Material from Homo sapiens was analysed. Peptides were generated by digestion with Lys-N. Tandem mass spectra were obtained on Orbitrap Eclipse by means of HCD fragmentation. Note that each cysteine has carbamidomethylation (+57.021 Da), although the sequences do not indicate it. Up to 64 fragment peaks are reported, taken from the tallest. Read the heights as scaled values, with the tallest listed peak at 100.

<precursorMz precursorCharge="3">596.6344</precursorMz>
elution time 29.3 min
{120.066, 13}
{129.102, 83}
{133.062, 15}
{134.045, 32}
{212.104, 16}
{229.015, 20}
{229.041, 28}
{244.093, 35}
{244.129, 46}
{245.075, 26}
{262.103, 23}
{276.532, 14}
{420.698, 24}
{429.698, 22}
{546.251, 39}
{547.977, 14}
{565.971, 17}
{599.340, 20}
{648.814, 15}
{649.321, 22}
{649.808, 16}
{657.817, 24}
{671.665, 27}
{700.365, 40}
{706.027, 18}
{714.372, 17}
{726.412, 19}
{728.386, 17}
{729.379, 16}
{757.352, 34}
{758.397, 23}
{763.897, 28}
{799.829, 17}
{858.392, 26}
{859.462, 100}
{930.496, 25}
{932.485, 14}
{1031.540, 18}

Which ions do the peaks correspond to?
ion	m/z
y1	134.045
y2	262.103
y7	859.462
y8	930.496
y9	1031.540
y13^2+	729.379
b2	244.129
b5	546.251
b7	757.352
b8	858.392
b8^2+	429.698
b12^2+	657.817
b13^2+	714.372
b14^2+	763.897
y2-H2O	244.093
y2-NH3	245.075
b8-H2O^2+	420.698
b12-H2O^2+	648.814
int(PN)	212.104
b12-H2O^2+ isotope	649.321

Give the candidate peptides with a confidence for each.
KDSQSPNTATQRIVQD - 99%

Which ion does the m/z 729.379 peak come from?
Assignment for m/z 729.379: y13^2+, i.e. the last 13 residues (QSPNTATQRIVQD), charge 2+.

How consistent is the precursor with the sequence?
The error is +0.2 ppm, given a calculated m/z of 596.6343.